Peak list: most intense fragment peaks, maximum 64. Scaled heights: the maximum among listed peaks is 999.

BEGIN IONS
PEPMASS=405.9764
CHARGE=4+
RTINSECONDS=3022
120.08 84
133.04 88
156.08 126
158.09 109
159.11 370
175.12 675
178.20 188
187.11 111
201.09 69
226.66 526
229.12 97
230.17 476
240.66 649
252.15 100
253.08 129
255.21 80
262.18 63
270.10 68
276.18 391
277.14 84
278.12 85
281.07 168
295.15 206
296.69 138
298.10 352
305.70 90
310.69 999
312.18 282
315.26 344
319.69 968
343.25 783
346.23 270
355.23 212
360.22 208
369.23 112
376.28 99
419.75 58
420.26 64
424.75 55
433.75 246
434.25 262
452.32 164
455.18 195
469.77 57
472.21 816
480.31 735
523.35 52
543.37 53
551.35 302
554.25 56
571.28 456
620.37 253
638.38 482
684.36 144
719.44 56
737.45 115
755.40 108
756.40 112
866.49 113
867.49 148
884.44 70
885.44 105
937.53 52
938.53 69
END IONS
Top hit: (tmt)-LHASVEALVC(cam)HR (confidence 0.99)
PTMs: a TMT 6/10/11-plex tag on the N-terminus and carbamidomethylation on C10
Error: -0.2 ppm
Matched intensity: 80%
Cleavages seen: 11 of 11
Species: Mus musculus
Stretches of unproven order: none
Marked peaks: y1+ (175.12) | y2+ (312.18) | y3+ (472.21) | y4+ (571.28) | y5+ (684.36) | y6+ (755.40) | y7+ (884.44) | b1+ (343.25) | b2+ (480.31) | b2++ (240.66) | b3+ (551.35) | b3++ (276.18) | b4+ (638.38) | b4++ (319.69) | b5+ (737.45) | b5++ (369.23) | b6+ (866.49) | b6++ (433.75) | b7+ (937.53) | y1-NH3+ (158.09) | y2-NH3+ (295.15) | y3-NH3+ (455.18) | y4-NH3+ (554.25) | b4-H2O+ (620.37) | b4-H2O++ (310.69) | b5-H2O+ (719.44) | b5-H2O++ (360.22) | b6-H2O++ (424.75) | a1+ (315.26) | a2+ (452.32) | a3+ (523.35) | int. SV-CO (159.11) | int. SV (187.11) | int. EA (201.09) | int. VE (229.12) | int. C(cam)H-CO (270.10) | int. C(cam)H (298.10) | Imm-C(cam) (133.04) | cleaved tag (230.17) | b6++ isotope (434.25)

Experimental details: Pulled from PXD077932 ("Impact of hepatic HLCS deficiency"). The sample was sourced from Mus musculus. Experimental condition: run type: fraction series; material: liver; genotype: Hlcs floxed; time: 24 h fasted; tmt mix: eGFP-injected control and iCre-injected Hlcs liver knockout; fraction: 8. The protein sample was treated with trypsin for digestion. Mass spectrometer Orbitrap Fusion Lumos, fragmentation HCD.